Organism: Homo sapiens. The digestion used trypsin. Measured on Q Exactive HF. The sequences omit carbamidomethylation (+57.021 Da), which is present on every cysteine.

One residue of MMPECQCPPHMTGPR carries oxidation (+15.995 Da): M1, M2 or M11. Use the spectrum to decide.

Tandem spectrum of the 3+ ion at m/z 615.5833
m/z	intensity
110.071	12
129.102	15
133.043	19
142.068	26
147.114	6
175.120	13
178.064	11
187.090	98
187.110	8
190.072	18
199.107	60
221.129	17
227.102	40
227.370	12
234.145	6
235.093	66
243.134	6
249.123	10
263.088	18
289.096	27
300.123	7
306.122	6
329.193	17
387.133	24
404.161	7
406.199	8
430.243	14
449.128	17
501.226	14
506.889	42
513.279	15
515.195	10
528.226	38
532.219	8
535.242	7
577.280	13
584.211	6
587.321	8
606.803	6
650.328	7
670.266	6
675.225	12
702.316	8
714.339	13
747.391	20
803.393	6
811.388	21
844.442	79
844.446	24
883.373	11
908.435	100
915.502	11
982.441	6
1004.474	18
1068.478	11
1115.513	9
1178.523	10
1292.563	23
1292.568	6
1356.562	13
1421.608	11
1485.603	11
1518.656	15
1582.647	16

Fits M11, not M2: b2 at 263.088, y7 at 811.388 and y8 at 908.435. Take b2 at 263.088, y7 at 811.388 and y8 at 908.435: this evidence fits M11 and not M1. The modification resides on M11; written in full, MMPECQCPPHM[+15.9949]TGPR.

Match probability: 0.99
Annotated peaks: 908.435 y8, 844.442 y8-CH4SO, 235.093 a2, 528.226 y13+++, 387.133 internal PEC, 1292.563 y11-CH4SO, 811.388 y7, 747.391 y7-CH4SO, 133.043 immonium C(cam), 263.088 b2, 1004.474 y9-CH4SO, 449.128 internal CQC, 329.193 y3, 1582.647 y13, 513.279 y5-CH4SO, 1518.656 y13-CH4SO, 430.243 y4, 175.120 y1, 577.280 y5, 1356.562 y11, 714.339 y6, 110.071 immonium H, 675.225 internal PECQC, 1485.603 y12, 1421.608 y12-CH4SO, 1068.478 y9, 515.195 internal PECQ, 1178.523 y10-H2O, 406.199 y7++, 670.266 y11-NH3++